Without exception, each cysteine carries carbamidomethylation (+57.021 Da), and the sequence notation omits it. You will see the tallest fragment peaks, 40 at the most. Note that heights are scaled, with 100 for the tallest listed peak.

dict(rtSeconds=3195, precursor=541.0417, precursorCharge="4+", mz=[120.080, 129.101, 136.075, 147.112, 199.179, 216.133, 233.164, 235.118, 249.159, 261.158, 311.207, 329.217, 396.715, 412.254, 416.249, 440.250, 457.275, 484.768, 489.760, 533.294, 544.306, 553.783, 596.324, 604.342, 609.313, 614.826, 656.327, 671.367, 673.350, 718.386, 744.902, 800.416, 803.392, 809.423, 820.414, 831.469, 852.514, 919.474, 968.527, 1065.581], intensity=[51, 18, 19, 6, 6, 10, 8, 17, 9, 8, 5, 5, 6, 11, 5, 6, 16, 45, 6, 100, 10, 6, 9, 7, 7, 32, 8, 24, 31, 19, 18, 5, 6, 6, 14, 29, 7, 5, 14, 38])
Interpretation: SKLSQEFLYPHLNFPNVK
Confidence: 99%
Other contenders: none in contention
Modifications: none
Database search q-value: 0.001
Stretches of unproven order: S1-K2, P15-V17
Explained peaks: F immonium = 120.080; y1-H2O+ = 129.101; Y immonium = 136.075; y1+ = 147.112; b2+ = 216.133; internal FL-CO = 233.164; internal PH = 235.118; internal FL = 261.158; b3-H2O+ = 311.207; b3+ = 329.217; b4+ = 416.249; y4-NH3+ = 440.250; y4+ = 457.275; y8++ = 484.768; y9++ = 533.294; b5+ = 544.306; y5+ = 604.342; internal PHLNF = 609.313; y10++ = 614.826; b6-NH3+ = 656.327; y11++ = 671.367; b6+ = 673.350; y6+ = 718.386; y12++ = 744.902; y13-H2O++ = 800.416; b7-NH3+ = 803.392; y13++ = 809.423; b7+ = 820.414; y7+ = 831.469; y8+ = 968.527; y9+ = 1065.581

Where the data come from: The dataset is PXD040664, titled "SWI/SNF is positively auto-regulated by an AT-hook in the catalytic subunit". The analysed material came from Saccharomyces cerevisiae. Proteins were cut into peptides with trypsin. Precursors were fragmented using HCD; instrument: LTQ Orbitrap Elite.